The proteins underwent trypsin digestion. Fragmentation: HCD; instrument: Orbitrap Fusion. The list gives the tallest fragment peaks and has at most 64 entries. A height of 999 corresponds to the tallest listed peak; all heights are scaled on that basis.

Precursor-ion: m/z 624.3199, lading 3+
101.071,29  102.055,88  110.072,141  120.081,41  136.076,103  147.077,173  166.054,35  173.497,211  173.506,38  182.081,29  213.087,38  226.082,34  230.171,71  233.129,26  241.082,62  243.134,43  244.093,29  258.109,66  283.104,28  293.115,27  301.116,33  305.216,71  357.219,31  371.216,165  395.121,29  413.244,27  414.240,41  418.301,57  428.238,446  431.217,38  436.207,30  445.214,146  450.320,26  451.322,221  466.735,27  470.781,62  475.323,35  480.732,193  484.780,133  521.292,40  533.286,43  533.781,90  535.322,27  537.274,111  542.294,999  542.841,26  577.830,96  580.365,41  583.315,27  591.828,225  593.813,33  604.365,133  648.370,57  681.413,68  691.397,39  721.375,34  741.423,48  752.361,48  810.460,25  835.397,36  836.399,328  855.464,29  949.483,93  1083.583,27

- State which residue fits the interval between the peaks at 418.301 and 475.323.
  The step is 57.022; glycine (G) has residue mass 57.021 and matches it.

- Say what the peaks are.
  101.071 Imm-Q; 102.055 Imm-E; 110.072 Imm-H; 147.077 y1; 226.082 int(NE-18); 243.134 int(LE); 244.093 int(NE); 258.109 y2-18; 283.104 int(EGN-18); 301.116 int(EGN); 305.216 tag ion; 371.216 b4^2+; 418.301 b1; 428.238 b5^2+; 475.323 b2; 484.780 b6^2+; 533.286 b7-18^2+; 533.781 b7-17^2+; 542.294 b7^2+; 583.315 b8-17^2+; 591.828 b8^2+; 604.365 b3; 648.370 b9^2+; 741.423 b4; 855.464 b5; 1083.583 b7

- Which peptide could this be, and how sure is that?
  1. (tmtpro)-LGEHNIDVLEGNEQ | 99%

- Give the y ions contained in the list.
  y1.

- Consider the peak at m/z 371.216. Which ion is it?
  Assignment for m/z 371.216: b4^2+, i.e. the first 4 residues (LGEH), charge 2+.

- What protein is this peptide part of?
  Trypsin (P00761, Sus scrofa), residues 58 to 71.

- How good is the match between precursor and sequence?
  The calculated m/z equals 624.3204; accordingly, the error equals -0.8 ppm.